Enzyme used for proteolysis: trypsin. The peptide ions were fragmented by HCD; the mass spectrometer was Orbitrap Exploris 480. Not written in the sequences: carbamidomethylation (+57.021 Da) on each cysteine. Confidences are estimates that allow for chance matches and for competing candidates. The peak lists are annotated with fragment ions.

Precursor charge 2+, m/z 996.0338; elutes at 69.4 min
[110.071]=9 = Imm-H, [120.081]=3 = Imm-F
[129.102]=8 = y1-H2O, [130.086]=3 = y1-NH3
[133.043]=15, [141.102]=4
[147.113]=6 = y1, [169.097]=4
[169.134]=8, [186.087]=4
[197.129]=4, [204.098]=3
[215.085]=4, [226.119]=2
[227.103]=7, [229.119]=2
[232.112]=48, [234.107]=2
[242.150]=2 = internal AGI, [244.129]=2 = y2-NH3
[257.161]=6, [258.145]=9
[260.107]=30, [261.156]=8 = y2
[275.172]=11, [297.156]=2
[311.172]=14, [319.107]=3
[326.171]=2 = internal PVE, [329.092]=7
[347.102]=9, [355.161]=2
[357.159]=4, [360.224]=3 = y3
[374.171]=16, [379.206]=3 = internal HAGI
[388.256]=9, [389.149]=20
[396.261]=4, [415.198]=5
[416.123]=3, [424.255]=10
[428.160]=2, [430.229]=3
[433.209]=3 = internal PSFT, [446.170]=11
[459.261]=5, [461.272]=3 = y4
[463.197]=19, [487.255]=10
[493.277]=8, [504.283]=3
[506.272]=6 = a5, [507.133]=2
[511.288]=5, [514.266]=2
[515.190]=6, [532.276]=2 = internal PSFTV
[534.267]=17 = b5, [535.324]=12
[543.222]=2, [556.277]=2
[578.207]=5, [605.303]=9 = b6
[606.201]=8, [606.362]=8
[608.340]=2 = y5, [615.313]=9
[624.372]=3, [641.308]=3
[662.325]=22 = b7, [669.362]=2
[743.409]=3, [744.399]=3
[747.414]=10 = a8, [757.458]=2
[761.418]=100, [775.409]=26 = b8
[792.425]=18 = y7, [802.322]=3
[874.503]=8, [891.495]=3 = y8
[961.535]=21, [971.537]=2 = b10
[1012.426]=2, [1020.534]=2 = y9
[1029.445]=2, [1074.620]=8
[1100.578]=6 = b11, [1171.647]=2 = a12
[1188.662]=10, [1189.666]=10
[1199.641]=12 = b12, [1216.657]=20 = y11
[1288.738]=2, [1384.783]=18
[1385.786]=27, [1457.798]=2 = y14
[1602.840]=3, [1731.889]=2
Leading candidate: [-17.0265]-QVSVHAGIPVEVPSFTVNK
Certainty: almost certain
PTMs: cyclisation to pyroglutamate on the N-terminus
Error: +0.3 ppm
Backbone bonds with an ion: 12 of 18
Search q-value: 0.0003
Measured neutral mass: 1990.053 Da
Probably mixed in: CVEGCPVNISIPEFIQK [z=2] - 260.11 is b2; 275.17 is y2; 388.26 is y3; 389.15 is b3; 446.17 is b4; 535.32 is y4; 606.20 is b5; 761.42 is y6; 802.32 is b7; 874.50 is y7; 961.54 is y8; 1029.45 is b9; 1074.62 is y9; 1188.66 is y10; 1384.78 is y12